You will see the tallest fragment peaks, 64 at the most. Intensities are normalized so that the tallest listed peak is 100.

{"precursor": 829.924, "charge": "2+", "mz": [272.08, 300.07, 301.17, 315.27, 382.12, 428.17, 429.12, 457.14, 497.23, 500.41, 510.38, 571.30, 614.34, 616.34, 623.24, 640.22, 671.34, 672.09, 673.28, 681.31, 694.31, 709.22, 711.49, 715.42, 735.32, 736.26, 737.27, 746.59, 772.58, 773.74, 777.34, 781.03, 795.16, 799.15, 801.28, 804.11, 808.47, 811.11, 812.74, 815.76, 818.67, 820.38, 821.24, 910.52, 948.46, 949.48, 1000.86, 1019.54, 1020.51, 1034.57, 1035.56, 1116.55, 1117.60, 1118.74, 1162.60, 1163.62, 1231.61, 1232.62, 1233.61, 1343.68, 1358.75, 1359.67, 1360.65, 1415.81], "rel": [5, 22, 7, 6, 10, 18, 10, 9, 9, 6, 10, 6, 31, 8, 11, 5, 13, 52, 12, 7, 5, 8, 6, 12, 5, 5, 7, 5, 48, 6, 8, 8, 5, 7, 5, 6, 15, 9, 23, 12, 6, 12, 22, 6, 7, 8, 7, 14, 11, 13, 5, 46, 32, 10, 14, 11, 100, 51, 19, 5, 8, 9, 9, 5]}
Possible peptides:
1. LWQPDAC[Carbamidomethyl]YKPVGKP 99%
Modifications: carbamidomethylation on C7
Calculated mass: 1657.8286 Da
Share of listed intensity explained: 48%
Measured neutral mass: 1657.833 Da
Residues whose order the peaks leave open: L1-W2, P4-D5, C7-Y8, P10-V11
Peak labels:
272.08	a2
300.07	b2
382.12	y4-H2O
428.17	b3
497.23	y5
510.38	y9++
616.34	y11++
623.24	b5-NH3
640.22	b5
694.31	b6-NH3
711.49	b6
772.58	b13++
821.24	precursor-H2O++
948.46	y8
1019.54	y9
1020.51	y9 M+1
1034.57	b8
1035.56	b8 M+1
1162.60	b9
1163.62	b9 M+1
1231.61	y11
1232.62	y11 M+1
1358.75	b11
1359.67	y12
1415.81	b12

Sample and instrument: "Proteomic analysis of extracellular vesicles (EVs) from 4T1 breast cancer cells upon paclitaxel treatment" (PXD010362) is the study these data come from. Sample source (organism): Mus musculus. Experimental condition: strain: 4T1; material: extracellular vesicles; treatment: vehicle (cremophor); time: 72 h; medium: EV-depleted medium with 5% FBS. Spectra from LTQ Orbitrap Elite. Fragment tolerance: 0.5 m/z.